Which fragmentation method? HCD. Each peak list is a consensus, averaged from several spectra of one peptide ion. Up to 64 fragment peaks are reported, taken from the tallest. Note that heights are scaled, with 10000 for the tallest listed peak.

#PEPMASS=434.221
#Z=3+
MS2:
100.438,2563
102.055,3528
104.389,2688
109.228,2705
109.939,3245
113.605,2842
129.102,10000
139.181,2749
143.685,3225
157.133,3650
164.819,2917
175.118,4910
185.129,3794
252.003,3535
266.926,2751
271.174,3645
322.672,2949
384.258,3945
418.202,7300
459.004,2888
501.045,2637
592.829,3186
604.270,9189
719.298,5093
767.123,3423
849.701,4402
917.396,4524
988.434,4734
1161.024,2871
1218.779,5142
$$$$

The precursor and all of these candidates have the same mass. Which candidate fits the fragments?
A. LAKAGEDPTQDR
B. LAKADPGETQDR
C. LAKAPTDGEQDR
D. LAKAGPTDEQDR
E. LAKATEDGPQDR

Select C (LAKAPTDGEQDR). Series b and y, matched ions: 6 for A, 6 for B, 8 for C, 6 for D and 6 for E.

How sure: high, 99%
Marked peaks:
102.055: imm E
157.133: a2
175.118: y1
185.129: b2
271.174: internal AKA
384.258: b4
418.202: y3
604.270: y5
719.298: y6
917.396: y8
988.434: y9